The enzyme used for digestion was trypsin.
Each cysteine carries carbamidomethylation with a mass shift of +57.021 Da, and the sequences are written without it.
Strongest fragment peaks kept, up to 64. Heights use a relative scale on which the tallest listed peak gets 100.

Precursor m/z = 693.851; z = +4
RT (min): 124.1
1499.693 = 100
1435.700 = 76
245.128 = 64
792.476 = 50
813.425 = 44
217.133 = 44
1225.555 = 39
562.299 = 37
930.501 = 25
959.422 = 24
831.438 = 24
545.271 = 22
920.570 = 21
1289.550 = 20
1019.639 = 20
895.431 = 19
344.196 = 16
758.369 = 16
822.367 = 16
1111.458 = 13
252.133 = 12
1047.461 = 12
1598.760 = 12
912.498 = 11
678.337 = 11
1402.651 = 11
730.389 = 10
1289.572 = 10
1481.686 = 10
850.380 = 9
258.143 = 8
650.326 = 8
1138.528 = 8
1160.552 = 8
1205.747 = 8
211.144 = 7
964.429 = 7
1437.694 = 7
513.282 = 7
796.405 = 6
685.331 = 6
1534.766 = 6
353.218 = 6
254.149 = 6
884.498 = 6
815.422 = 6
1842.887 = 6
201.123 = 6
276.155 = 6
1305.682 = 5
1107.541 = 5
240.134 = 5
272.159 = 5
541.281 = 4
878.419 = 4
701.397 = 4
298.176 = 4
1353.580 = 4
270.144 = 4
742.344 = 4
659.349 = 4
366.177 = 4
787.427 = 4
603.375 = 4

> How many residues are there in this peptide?
It contains 25 residues.

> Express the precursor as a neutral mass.
2771.375 Da; that is (m/z − 1.00728) times 4.

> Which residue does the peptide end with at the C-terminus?
Lysine, K.

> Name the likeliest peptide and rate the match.
KVGYNPATVPFVPISGWHGDNM[+15.9949]IEK 99%

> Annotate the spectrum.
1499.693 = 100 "y13"
1435.700 = 76 "y13-CH4SO"
245.128 = 64 "internal-PF"
792.476 = 50 "unknown"
813.425 = 44 "b8-H2O"
217.133 = 44 "internal-PF-CO"
1225.555 = 39 "y11-CH4SO"
562.299 = 37 "b5"
930.501 = 25 "b9"
959.422 = 24 "y8"
831.438 = 24 "b8"
545.271 = 22 "b5-NH3"
920.570 = 21 "unknown"
1289.550 = 20 "y11"
1019.639 = 20 "unknown"
895.431 = 19 "y8-CH4SO"
344.196 = 16 "internal-VPF"
758.369 = 16 "y7-CH4SO"
822.367 = 16 "y7"
1111.458 = 13 "unknown"
252.133 = 12 "internal-PAT-H2O"
1047.461 = 12 "unknown"
1598.760 = 12 "y14"
912.498 = 11 "b9-H2O"
678.337 = 11 "internal-PISGWH"
1402.651 = 11 "y12"
730.389 = 10 "b7"
1289.572 = 10 "unknown"
1481.686 = 10 "y13-H2O"
850.380 = 9 "unknown"
258.143 = 8 "y2-H2O"
650.326 = 8 "y5"
1138.528 = 8 "y10-CH4SO"
1160.552 = 8 "unknown"
1205.747 = 8 "unknown"
211.144 = 7 "b2-NH3"
964.429 = 7 "unknown"
1437.694 = 7 "unknown"
513.282 = 7 "unknown"
796.405 = 6 "unknown"
685.331 = 6 "unknown"
1534.766 = 6 "y14-CH4SO"
353.218 = 6 "unknown"
254.149 = 6 "internal-ATV-H2O"
884.498 = 6 "unknown"
815.422 = 6 "unknown"
1842.887 = 6 "y16"
201.123 = 6 "internal-TV"
276.155 = 6 "y2"
1305.682 = 5 "unknown"
1107.541 = 5 "unknown"
240.134 = 5 "unknown"
272.159 = 5 "internal-ATV"
541.281 = 4 "unknown"
878.419 = 4 "unknown"
701.397 = 4 "unknown"
298.176 = 4 "internal-TVP"
1353.580 = 4 "unknown"
270.144 = 4 "internal-PAT"
742.344 = 4 "unknown"
659.349 = 4 "b6"
366.177 = 4 "unknown"
787.427 = 4 "unknown"
603.375 = 4 "unknown"